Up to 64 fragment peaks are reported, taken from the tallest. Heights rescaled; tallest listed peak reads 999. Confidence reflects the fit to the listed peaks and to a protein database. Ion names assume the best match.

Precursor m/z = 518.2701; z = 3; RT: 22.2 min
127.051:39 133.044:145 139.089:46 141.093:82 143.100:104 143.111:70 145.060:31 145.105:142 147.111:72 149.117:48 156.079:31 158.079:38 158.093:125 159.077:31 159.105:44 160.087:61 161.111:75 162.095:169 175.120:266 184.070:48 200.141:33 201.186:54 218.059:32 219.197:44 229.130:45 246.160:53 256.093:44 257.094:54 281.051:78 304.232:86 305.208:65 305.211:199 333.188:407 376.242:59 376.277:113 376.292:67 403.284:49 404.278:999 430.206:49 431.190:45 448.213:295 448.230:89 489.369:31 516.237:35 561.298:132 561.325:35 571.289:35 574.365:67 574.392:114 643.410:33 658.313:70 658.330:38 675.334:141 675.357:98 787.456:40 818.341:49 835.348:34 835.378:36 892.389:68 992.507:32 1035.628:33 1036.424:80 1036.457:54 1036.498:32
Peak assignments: 175.12 = y1, 246.16 = y2, 333.19 = y3, 448.21 = y4, 561.30 = y5, 675.33 = y6, 835.38 = y7, 892.39 = y8, 1036.46 = y10, 404.28 = b1, 574.39 = b3, 992.51 = b7, 158.09 = y1-NH3, 229.13 = y2-NH3, 430.21 = y4-H2O, 431.19 = y4-NH3, 658.31 = y6-NH3, 818.34 = y7-NH3, 643.41 = b4-H2O, 376.29 = a1, 489.37 = a2, 127.05 = GS-H2O internal, 145.06 = GS internal, 159.08 = SA internal, 218.06 = GC(cam) internal, 133.04 = imm(C(cam)), 305.21 = tag ion
Match: (itraq8)-VIGSGC(cam)NLDSAR
Certainty: 99%
Alternative assignments: -
PTMs: an iTRAQ 8-plex tag on the N-terminus and carbamidomethylation on C6
Error: -6.3 ppm
Cleavages seen: 11 of 11
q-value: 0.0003
Precursor neutral mass: 1551.788 Da
Stretches of unproven order: none

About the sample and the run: Organism(s): Felis catus. Tissue lysed in urea/thiourea, trypsin digestion, 8-plex iTRAQ labelling, SCX into 20 fractions, nanoLC on C18, TripleTOF 5600 data-dependent acquisition. Experimental condition: time: 7 days post-infection. Enzyme: trypsin. What were the spectra measured on? TripleTOF 5600.